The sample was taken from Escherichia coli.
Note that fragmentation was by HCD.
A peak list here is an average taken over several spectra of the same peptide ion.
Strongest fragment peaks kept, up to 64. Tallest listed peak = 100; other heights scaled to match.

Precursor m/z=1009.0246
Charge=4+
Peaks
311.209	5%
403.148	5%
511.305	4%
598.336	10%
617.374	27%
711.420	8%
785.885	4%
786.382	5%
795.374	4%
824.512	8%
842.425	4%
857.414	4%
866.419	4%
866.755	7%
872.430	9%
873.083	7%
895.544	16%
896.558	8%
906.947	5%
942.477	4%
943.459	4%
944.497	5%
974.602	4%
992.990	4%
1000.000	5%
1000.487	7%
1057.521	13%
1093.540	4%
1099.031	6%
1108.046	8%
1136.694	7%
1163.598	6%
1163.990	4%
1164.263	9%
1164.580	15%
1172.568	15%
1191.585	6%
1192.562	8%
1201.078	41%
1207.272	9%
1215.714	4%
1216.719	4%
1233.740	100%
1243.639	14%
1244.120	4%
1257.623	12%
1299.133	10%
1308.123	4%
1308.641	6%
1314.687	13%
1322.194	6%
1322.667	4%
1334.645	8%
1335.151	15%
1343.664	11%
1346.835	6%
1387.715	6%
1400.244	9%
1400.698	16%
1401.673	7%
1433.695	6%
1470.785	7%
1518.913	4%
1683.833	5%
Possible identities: {"SEADIAAEFTRLEHIEATETEGITALPGAIALLSHLN(deam)K": "moderate", "SEADIAAEFTR(cit)LEHIEATETEGITALPGAIALLSHLNK": "very weak"}
Source protein: Hexitol phosphatase A (hxpA, P77625); Position in protein: 60-97; Species: Escherichia coli
Marked peaks, assuming the first: 403.148 [b4], 785.885 [b14^2+], 786.382 [b14^2+ 13C], 842.425 [b15^2+], 872.430 [b24^3+], 896.558 [y8], 906.947 [b16^2+], 942.477 [b17^2+], 992.990 [b18^2+], 1057.521 [b19^2+], 1099.031 [b20-H2O^2+], 1108.046 [b20^2+], 1172.568 [b21^2+], 1191.585 [b11], 1192.562 [b22-NH3^2+], 1201.078 [b22^2+], 1216.719 [y12-H2O], 1257.623 [b23^2+], 1299.133 [b24-H2O^2+], 1308.123 [b24^2+], 1308.641 [b24^2+ 13C], 1334.645 [b25-H2O^2+], 1335.151 [b25-NH3^2+], 1343.664 [b25^2+], 1400.244 [b26^2+], 1433.695 [b13], 1683.833 [b15]